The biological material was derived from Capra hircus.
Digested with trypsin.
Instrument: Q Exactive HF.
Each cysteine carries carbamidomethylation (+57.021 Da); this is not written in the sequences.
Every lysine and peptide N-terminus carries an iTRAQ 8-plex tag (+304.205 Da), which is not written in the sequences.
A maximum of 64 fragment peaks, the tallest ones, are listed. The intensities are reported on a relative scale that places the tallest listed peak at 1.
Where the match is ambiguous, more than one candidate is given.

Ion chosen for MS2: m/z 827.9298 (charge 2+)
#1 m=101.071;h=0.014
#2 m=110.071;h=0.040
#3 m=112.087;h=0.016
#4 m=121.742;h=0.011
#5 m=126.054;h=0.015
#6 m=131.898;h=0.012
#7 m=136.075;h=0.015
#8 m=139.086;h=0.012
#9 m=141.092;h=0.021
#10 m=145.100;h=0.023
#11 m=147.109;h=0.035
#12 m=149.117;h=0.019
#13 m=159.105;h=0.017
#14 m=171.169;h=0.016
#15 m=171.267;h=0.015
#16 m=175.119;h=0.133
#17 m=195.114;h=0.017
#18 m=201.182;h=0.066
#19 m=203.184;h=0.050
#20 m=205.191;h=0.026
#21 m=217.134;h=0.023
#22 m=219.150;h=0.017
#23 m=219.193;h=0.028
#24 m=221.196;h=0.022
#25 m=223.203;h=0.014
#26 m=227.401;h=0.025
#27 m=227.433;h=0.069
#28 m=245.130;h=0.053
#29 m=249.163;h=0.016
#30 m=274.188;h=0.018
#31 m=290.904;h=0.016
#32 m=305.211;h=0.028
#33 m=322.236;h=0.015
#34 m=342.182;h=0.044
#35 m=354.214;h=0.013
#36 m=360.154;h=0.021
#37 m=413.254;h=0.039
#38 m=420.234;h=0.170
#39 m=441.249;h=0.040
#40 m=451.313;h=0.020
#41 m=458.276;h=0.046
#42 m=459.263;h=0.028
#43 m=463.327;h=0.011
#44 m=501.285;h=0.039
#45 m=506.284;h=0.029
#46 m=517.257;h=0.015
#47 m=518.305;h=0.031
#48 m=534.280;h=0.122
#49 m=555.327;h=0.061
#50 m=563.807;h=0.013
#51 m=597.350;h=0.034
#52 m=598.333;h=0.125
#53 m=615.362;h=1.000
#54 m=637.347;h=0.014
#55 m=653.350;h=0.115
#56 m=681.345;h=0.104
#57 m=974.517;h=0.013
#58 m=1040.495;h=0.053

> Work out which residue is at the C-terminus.
Arginine [R].

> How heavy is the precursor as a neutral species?
Neutral mass: 1653.845 Da; formula: (m/z − 1.00728) × 2.

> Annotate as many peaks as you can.
y1 at 175.12, y2 at 274.19, y4 at 518.31, y5 at 615.36, y8 at 974.52, b1 at 420.23, b2 at 534.28, b3 at 681.35, b6 at 1040.50, y4-NH3 at 501.29, y5-NH3 at 598.33, b2-NH3 at 517.26, a2 at 506.28, a3 at 653.35, internal PP at 195.11, internal FP-CO at 217.13, internal FP at 245.13, internal PPF at 342.18, internal PFD at 360.15, internal PPFV at 441.25, imm R-NH3 at 112.09, intact tag at 305.21

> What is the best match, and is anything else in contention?
DNFPFDPPFVR
Est. probability: 99%

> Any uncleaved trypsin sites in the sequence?
Count: 0.

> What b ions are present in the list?
b1, b2, b3 and b6.